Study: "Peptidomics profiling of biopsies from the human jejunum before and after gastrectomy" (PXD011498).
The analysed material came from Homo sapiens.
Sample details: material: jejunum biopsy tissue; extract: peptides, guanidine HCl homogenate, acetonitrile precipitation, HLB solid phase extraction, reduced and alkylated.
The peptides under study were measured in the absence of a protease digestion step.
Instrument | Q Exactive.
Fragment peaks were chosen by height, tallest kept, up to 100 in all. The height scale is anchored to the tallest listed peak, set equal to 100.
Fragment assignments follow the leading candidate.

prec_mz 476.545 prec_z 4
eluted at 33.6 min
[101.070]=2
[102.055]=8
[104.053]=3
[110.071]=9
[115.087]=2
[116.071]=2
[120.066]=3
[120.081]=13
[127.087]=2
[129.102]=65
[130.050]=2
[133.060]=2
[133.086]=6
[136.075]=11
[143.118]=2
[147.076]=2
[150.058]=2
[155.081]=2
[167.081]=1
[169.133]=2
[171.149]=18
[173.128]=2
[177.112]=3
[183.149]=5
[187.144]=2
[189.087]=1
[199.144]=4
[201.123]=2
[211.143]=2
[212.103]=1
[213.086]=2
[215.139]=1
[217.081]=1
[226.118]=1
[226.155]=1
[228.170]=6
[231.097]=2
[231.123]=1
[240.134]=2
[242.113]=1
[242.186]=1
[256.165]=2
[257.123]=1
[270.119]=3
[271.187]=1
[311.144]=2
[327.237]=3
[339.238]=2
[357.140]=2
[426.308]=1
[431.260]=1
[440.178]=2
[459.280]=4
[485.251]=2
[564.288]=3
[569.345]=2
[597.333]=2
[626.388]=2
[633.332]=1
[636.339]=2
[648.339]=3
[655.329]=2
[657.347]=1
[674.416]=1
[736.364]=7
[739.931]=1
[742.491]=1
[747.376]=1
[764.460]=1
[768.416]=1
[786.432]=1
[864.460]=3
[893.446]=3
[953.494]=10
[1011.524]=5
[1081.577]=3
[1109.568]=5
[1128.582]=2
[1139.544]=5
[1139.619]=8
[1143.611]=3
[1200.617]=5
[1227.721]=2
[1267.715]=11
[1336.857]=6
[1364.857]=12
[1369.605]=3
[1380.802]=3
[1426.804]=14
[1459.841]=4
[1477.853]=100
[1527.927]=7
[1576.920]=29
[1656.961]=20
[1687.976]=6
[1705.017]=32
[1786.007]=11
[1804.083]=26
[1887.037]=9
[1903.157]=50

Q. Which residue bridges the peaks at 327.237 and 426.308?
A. It works out to 99.071, which fits valine (V) (residue mass 99.068).

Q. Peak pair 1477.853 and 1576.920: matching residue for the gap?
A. With a residue mass of 99.068, valine (V) matches the gap of 99.067.

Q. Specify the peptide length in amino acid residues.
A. The peptide is 16 residues long.

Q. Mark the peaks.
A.
y1 150.058
y6 736.364
y7 864.460
y8 1011.524
y9 1139.619
y10 1267.715
y11 1380.802
y12 1477.853
y13 1576.920
y14 1705.017
y15 1804.083
b2 199.144
b3 327.237
b4 426.308
y12-H2O 1459.841
y14-NH3 1687.976
a2 171.149
p 1903.157
SI-CO internal 173.128
PL-CO internal 183.149
SI internal 201.123
PL internal 211.143
ET-H2O internal 213.086
VK internal 228.170
ET internal 231.097
LK internal 242.186
PLK internal 339.238
PLKKFK internal 742.491
imm. E 102.055
imm. M 104.053
imm. F 120.081

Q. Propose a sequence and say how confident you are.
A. VVKVPLKKFKSIRETM
P(correct): 0.99

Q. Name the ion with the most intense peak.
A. For m/z 1477.853, the assignment is y12: the last 12 residues (PLKKFKSIRETM), charge 1+.

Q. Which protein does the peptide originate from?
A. Gastricsin (PGC, P20142), residues 18 to 33.

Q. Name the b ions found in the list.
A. b2, b3 and b4.